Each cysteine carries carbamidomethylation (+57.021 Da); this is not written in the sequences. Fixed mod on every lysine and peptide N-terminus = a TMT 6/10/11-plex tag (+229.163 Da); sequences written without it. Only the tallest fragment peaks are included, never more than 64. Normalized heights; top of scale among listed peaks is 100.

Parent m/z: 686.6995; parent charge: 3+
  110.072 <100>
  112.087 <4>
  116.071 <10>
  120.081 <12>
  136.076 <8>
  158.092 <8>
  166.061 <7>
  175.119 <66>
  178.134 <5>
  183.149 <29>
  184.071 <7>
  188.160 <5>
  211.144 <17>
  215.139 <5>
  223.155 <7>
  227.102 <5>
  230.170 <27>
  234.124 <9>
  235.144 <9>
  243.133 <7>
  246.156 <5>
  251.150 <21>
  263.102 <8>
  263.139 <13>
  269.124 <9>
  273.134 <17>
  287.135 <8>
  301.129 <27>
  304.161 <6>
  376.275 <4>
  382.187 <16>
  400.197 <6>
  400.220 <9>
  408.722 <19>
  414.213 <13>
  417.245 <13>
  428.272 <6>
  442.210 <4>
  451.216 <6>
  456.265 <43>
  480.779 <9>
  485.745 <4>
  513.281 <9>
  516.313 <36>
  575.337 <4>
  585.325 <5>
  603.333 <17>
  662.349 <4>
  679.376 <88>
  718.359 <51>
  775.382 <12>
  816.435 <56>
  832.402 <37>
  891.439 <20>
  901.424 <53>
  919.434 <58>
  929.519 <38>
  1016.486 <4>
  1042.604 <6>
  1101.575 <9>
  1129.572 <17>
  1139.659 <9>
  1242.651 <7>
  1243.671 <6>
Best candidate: PEFDGGSPILHYVLER
Probability: 99%
Modified residues: only the fixed ones
Formula: C92[13C]4H145N22[15N]O27
Error: -0.9 ppm
Matched intensity: 91%
Cleavages seen: 14 of 15
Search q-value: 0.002
Protein: Titin (Ttn, A2ASS6)
Location: 16292-16307
Observed mass: 2057.077 Da
Order taken from the database: P1-E2
Peak identities: immonium H (110.072), immonium R-NH3 (112.087), immonium F (120.081), immonium Y (136.076), y1-NH3 (158.092), y1 (175.119), internal-PI-CO (183.149), internal-PI (211.144), internal-LE-CO (215.139), internal-LH-CO (223.155), tag ion (230.170), internal-YV-CO (235.144), internal-LE (243.133), internal-LH (251.150), internal-FD (263.102), internal-YV (263.139), internal-HY-CO (273.134), y2-NH3 (287.135), internal-HY (301.129), y2 (304.161), internal-HYV (400.197), y3-NH3 (400.220), y6(2+) (408.722), internal-LHY (414.213), y3 (417.245), a2 (428.272), b2 (456.265), internal-LHYV (513.281), y4 (516.313), a3 (575.337), b3-H2O (585.325), b3 (603.333), y5-NH3 (662.349), y5 (679.376), b4 (718.359), b5 (775.382), y6 (816.435), b6 (832.402), a7 (891.439), b7-H2O (901.424), b7 (919.434), y7 (929.519), b8 (1016.486), y8 (1042.604), a9 (1101.575), b9 (1129.572), y9 (1139.659), b10 (1242.651)

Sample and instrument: Sample origin: Mus musculus. Sample details: strain: C57BL/6 background; material: tibialis anterior muscle; health: mixed: healthy and Duchenne muscular dystrophy models; multiplexed genotypes: wild type, mdx, mdx52 (3 mice each); fraction: IEF fraction 57. Digestion of the proteins employed trypsin. For these measurements the instrument was Q Exactive and fragmentation was done by HCD.